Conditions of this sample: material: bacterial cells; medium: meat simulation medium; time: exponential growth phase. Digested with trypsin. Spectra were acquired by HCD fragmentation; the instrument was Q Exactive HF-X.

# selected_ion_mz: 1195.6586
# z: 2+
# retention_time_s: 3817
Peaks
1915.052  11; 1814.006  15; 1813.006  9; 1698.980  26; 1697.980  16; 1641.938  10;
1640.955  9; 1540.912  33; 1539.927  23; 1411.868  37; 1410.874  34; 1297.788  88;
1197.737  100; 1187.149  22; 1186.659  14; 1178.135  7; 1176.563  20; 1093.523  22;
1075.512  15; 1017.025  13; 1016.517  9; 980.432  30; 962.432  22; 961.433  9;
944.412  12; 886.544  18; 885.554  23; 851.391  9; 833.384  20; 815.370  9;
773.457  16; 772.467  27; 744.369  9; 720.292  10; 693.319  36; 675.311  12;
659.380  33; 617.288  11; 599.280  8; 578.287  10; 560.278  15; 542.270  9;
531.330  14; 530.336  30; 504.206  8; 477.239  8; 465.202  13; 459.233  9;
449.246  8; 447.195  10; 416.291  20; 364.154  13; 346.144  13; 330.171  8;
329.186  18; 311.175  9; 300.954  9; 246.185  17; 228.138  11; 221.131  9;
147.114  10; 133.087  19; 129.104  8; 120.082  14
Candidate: no confident match